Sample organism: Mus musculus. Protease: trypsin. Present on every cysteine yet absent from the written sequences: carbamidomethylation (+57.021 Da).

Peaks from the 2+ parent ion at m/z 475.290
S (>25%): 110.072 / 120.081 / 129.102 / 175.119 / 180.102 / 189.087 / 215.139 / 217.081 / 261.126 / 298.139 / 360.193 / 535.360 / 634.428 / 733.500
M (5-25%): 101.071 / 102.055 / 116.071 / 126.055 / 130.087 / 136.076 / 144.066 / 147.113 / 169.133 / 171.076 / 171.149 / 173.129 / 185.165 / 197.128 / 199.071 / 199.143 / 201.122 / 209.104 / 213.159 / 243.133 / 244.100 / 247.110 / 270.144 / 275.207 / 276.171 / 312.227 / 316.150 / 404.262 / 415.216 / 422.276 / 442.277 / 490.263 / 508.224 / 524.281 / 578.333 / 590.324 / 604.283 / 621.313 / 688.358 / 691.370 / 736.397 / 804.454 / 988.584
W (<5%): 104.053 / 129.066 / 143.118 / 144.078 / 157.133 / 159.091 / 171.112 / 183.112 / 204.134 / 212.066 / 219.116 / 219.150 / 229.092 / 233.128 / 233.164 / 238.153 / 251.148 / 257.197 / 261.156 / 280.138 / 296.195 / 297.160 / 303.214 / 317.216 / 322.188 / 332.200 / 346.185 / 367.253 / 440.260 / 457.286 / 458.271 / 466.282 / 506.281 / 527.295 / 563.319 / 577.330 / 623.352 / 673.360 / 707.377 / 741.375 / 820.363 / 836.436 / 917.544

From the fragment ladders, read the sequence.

The neutral mass of the precursor (m/z 475.290, 2+) is 948.565 Da.

We read the y series from the C-terminus, starting from water plus a proton (19.018):
y1 147.113: +128.095 = K
y2 275.207: +128.094 = K
y3 422.276: +147.069 = F
y4 535.360: +113.084 = L/I
y5 634.428: +99.068 = V
y6 733.500: +99.072 = V
From the last y ion up to MH+: 216.07 = possibly D + T, or E + S (order not shown)

For the b series, read from the N-terminus and start from a proton (1.007):
b2 217.081: +216.074 = possibly D + T, or E + S (order not shown)
b3 316.150: +99.069 = V
b4 415.216: +99.066 = V

Partial sequence: [216.074 Da]VVLFKK. L stands for leucine or isoleucine, which have the same mass.

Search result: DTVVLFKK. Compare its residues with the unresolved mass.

- DT: calculated 216.075, observed 216.074
Its calculated mass is 948.564 Da, and the precursor gives 948.565.

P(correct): 99%
Marked peaks: y1-H2O = 129.102, y5 = 634.428, y4 = 535.360, a2 = 189.087, y6 = 733.500, imm F = 120.081, b3-H2O = 298.139, b2 = 217.081, y2 = 275.207, y3 = 422.276, y1 = 147.113, b2-H2O = 199.071, b3 = 316.150, y1-NH3 = 130.087, int VVL = 312.227, b4 = 415.216, y2-H2O = 257.197, precursor-H2O^2+ = 466.282, y6^2+ = 367.253